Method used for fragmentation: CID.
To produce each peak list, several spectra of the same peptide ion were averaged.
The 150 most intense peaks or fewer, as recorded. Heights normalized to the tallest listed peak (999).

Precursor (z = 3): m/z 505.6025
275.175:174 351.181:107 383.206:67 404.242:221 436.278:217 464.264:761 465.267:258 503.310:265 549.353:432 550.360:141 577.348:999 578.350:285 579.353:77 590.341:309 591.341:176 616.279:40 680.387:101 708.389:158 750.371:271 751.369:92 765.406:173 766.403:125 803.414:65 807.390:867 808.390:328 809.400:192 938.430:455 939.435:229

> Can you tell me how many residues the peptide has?
Its length is 14 residues.

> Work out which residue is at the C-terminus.
K, lysine.

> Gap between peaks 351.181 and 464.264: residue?
The match is leucine or isoleucine (L/I): gap 113.083, residue mass 113.084.

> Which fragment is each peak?
577.35 → b5
807.39 → y8
464.26 → b4
938.43 → y9
549.35 → a5
808.39 → y8 M+1
590.34 → y6
578.35 → b5 M+1
750.37 → y7
503.31 → y5
465.27 → b4 M+1
939.44 → y9 M+1
404.24 → y4
436.28 → a4
809.40 → y8 M+2
591.34 → y6 M+1
765.41 → b7
708.39 → b6
550.36 → a5 M+1
766.40 → b7 M+1
351.18 → b3
680.39 → a6
751.37 → y7 M+1
579.35 → b5 M+2
383.21 → b7++

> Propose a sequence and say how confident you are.
  RHGLIMGC[Carbamidomethyl]SVTGVK (firm)

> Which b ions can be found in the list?
b3, b4, b5, b6 and b7.